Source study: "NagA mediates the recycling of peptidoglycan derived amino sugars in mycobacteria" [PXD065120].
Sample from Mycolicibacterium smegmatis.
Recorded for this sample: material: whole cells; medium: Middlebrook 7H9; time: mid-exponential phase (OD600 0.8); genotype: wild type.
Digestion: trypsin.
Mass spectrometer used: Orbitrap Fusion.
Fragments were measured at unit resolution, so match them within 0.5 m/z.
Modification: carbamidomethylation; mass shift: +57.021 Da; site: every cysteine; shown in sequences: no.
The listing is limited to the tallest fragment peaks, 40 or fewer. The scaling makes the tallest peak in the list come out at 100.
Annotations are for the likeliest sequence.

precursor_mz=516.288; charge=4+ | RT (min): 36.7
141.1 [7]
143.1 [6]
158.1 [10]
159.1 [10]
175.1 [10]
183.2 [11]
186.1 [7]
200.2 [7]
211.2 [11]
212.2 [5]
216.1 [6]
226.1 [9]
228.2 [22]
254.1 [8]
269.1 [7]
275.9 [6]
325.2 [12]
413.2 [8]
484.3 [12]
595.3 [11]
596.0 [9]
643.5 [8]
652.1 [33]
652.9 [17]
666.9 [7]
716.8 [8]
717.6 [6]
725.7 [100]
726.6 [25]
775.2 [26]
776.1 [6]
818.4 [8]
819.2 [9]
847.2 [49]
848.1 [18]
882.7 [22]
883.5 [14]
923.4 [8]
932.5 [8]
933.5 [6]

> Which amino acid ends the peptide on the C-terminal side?
R = arginine.

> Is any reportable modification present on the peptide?
Nope.

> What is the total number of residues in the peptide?
Number of residues: 19.

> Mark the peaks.
725.7 y12^2
847.2 y15^2
652.1 y11^2
775.2 y13^2
882.7 y16^2
228.2 b2
484.3 y12^3
595.3 y10^2 or b7-18
211.2 b2-17
175.1 y1
158.1 y1-17
818.4 y14^2 or y7-17
932.5 y8
413.2 y3
200.2 a2
933.5 y8 13C

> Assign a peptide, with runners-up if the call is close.
* LNAAGSVFLTRPTLAHHTR (firm)

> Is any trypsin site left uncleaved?
Missed cleavages: none.

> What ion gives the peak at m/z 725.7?
The ion observed at m/z 725.7 is y12^2. It represents the last 12 residues (FLTRPTLAHHTR), charge 2+.